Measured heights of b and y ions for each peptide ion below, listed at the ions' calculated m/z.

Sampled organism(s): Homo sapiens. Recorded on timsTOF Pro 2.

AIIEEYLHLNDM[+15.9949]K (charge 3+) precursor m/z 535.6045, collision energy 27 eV
298.213 100 b3
636.302 50 y5
654.300 90 y10^2
710.842 91 y11^2
767.385 73 y12^2

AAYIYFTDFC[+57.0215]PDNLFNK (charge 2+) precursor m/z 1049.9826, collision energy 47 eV
261.156 41 y2
306.145 41 b3
408.224 51 y3
419.229 46 b4
521.308 100 y4
582.292 54 b5
635.351 53 y5
729.361 40 b6
830.408 57 b7
847.431 58 y7
945.435 45 b8
1007.461 60 y8
1092.504 25 b9
1154.530 31 y9
1252.534 28 b10
1269.557 20 y10
1370.604 41 y11
1517.673 27 y12
1680.736 11 y13

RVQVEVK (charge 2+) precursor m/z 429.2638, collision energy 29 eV
246.181 51 y2
375.224 38 y3
384.235 80 b3
474.292 26 y4
483.304 48 b4
602.351 54 y5
612.346 100 b5
711.415 66 b6

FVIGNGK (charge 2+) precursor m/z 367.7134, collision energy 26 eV
247.144 66 b2
318.177 52 y3
375.199 37 y4
488.283 100 y5
587.351 47 y6

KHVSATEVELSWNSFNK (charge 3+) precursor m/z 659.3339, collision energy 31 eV
408.224 38 y3
491.254 74 b9^2
495.256 45 y4
523.299 72 b5
562.772 100 y9^2
591.312 82 b11^2
624.346 44 b6
741.373 51 b13^2
795.378 36 y6
852.457 40 b8
882.410 33 y7
915.444 60 b16^2
981.500 42 b9
995.495 44 y8

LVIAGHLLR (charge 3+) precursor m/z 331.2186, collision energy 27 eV
213.160 28 b2
269.677 100 y4^2
288.203 43 y2
298.187 75 y5^2
333.706 69 y6^2
401.287 52 y3
595.367 93 y5
666.405 55 y6
779.489 6 y7

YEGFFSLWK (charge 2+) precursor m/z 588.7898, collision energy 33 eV
293.113 24 b2
333.192 10 y2
350.135 17 b3
446.276 8 y3
497.203 6 b4
533.308 21 y4
680.377 45 y5
827.445 2 y6
884.466 100 y7
1013.509 26 y8

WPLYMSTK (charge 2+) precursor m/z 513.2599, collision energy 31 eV
248.160 16 y2
284.139 14 b2
335.193 15 y3
397.223 7 b3
466.233 33 y4
629.296 62 y5
691.327 6 b5
742.380 49 y6
778.359 7 b6
839.433 100 y7
879.407 5 b7